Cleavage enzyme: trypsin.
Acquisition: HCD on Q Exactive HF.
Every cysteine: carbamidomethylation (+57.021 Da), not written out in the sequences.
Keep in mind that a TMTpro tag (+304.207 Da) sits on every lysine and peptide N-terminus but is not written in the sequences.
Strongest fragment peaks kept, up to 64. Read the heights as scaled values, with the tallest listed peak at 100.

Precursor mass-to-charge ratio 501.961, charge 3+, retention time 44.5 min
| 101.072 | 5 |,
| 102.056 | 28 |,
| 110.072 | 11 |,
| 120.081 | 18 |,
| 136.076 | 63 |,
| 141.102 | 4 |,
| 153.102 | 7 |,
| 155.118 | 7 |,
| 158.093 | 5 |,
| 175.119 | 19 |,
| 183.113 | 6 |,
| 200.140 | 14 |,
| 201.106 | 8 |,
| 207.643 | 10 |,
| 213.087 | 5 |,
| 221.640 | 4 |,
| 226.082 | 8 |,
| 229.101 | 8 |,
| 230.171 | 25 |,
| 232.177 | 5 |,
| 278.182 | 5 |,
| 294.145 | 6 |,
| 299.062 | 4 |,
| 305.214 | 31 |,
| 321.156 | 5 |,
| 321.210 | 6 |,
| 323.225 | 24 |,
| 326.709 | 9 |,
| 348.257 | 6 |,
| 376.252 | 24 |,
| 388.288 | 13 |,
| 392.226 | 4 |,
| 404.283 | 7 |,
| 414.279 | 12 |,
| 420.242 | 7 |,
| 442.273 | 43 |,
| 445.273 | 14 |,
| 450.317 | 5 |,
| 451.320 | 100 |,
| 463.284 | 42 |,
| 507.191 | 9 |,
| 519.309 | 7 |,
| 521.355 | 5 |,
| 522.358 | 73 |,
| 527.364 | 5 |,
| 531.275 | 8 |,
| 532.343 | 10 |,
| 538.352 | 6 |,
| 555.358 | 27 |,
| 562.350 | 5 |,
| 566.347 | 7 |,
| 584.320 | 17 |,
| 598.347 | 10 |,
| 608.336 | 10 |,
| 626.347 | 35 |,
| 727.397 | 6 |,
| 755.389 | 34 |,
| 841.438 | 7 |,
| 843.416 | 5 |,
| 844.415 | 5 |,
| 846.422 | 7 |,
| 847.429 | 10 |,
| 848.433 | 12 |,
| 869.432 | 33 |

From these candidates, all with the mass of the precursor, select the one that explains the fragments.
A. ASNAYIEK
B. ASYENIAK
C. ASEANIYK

The answer is B, ASYENIAK. Ion types: b and y; matched: 3 for A, 7 for B and 3 for C.

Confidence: almost certain
Interpreted peaks:
- 451.320: y1+
- 522.358: y2+
- 136.076: Imm-Y
- 463.284: b2+
- 626.347: b3+
- 755.389: b4+
- 869.432: b5+
- 305.214: tag ion
- 102.056: Imm-E
- 376.252: b1+
- 445.273: b2-H2O+
- 598.347: a3+
- 608.336: b3-H2O+
- 841.438: a5+
- 727.397: a4+
- 348.257: a1+